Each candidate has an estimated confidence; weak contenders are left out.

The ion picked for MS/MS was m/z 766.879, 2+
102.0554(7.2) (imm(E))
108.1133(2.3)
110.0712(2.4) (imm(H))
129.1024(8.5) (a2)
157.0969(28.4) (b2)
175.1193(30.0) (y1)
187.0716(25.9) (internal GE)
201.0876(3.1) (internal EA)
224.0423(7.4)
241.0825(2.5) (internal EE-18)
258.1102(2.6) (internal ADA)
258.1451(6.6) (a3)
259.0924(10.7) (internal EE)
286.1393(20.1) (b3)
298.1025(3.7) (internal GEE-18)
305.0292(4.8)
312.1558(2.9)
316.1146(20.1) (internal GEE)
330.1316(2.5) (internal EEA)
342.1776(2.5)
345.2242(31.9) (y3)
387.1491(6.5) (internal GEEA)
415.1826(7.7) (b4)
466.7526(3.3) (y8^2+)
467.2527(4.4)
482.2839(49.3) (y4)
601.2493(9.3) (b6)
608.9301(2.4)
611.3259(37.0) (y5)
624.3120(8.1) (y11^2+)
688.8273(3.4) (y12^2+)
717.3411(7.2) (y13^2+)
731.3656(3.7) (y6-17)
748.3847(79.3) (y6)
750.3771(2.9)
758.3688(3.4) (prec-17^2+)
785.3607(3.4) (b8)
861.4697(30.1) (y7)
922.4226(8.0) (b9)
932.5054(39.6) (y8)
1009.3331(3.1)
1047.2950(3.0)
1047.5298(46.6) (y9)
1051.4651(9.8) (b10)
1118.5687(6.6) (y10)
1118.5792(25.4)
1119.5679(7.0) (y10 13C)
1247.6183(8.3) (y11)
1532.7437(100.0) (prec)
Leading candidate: VGEEADALHEHGIR (prob. 99%)
Modified residues: none
Elemental formula: C64H101N21O23
Calculated monoisotopic mass: 1531.7379 Da
Intensity explained: 92%
Cleavages seen: 12 of 13
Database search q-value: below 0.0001
Source protein: Uroporphyrinogen-III C-methyltransferase (nasF, P42437)
Taxon: Bacillus subtilis
Precursor neutral mass: 1531.743 Da
Stretches of unproven order: G12-I13

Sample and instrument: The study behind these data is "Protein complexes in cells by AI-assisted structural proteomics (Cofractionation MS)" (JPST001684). Species of origin: Bacillus subtilis subsp. subtilis str. 168. Sample conditions: strain: 168. Digestion was done with trypsin. Measurements were performed with Q Exactive as the instrument.